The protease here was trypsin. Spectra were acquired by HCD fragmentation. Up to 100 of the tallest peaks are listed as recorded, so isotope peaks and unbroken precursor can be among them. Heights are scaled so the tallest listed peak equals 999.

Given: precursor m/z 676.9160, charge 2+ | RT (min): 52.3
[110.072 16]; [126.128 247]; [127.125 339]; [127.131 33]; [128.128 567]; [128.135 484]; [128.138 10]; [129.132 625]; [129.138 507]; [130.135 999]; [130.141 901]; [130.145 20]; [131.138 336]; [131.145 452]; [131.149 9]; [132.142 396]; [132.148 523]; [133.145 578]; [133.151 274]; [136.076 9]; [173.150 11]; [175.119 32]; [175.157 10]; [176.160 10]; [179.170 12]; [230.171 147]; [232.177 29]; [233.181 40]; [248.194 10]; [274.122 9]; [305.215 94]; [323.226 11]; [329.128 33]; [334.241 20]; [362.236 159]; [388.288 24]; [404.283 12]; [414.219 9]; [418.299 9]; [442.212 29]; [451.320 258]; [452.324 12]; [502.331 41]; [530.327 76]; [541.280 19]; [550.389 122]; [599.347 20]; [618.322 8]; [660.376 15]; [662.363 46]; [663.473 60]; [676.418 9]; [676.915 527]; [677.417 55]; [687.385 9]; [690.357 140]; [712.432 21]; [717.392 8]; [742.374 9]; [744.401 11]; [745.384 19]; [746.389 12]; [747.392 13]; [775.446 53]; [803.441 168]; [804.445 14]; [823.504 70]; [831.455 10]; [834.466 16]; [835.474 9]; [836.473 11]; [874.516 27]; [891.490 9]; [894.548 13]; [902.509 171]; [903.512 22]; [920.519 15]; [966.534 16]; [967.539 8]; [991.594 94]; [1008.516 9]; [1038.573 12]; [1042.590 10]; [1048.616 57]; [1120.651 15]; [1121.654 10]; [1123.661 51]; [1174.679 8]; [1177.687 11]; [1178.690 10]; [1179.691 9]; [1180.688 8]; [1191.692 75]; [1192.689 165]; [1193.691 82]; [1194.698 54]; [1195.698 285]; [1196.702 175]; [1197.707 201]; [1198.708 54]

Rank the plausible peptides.
1) (tmtpro)-GPAC(cam)LVK(tmtpro)	very strong, 99%

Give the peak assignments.
- reporter ion, 126.128
- reporter ion, 127.125
- reporter ion, 127.131
- reporter ion, 128.128
- reporter ion, 128.135
- reporter ion, 128.138
- reporter ion, 129.132
- reporter ion, 129.138
- reporter ion, 130.135
- reporter ion, 130.141
- reporter ion, 130.145
- reporter ion, 131.138
- reporter ion, 131.145
- reporter ion, 131.149
- reporter ion, 132.142
- reporter ion, 132.148
- reporter ion, 133.145
- reporter ion, 133.151
- int. C(cam)L, 274.122
- intact tag, 305.215
- int. PAC(cam), 329.128
- a1, 334.241
- b1, 362.236
- int. PAC(cam)L, 442.212
- y1, 451.320
- y1 iso1, 452.324
- a3, 502.331
- b3, 530.327
- int. PAC(cam)LV, 541.280
- y2, 550.389
- a4, 662.363
- y3, 663.473
- p(2+), 676.915
- p(2+) iso1, 677.417
- b4, 690.357
- a5, 775.446
- b5, 803.441
- b5 iso1, 804.445
- y4, 823.504
- a6, 874.516
- y5, 894.548
- b6, 902.509
- b6 iso1, 903.512
- y6, 991.594